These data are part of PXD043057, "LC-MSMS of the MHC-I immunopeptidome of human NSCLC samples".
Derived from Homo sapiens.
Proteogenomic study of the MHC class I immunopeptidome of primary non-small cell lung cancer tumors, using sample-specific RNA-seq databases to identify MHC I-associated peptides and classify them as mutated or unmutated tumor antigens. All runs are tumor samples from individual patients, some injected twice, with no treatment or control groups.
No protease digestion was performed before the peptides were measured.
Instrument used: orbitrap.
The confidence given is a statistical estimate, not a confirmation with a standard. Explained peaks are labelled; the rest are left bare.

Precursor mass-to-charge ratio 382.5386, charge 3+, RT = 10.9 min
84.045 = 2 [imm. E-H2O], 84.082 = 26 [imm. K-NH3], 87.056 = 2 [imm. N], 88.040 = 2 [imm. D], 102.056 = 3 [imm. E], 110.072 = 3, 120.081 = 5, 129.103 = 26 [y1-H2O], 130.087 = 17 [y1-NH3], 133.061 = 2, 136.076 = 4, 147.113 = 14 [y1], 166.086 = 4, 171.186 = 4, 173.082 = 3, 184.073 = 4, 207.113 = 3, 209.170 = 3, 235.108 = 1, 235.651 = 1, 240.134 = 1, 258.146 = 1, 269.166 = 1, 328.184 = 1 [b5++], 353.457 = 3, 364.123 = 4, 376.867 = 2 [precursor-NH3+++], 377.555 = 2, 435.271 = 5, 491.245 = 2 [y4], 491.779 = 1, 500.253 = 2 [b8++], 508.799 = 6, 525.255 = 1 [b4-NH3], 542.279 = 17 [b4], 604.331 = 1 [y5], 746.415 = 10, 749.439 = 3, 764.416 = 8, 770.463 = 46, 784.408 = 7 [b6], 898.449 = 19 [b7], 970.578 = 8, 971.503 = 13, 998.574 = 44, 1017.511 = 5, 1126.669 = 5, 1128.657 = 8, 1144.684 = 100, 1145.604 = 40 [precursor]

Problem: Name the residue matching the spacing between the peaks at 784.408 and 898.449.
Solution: Here the gap is 114.041, a match for asparagine (N) with its residue mass of 114.043.

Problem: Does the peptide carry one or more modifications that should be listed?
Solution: No, there is none to report.

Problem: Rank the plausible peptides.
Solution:
- RRNDLENTK (prob. 0.99)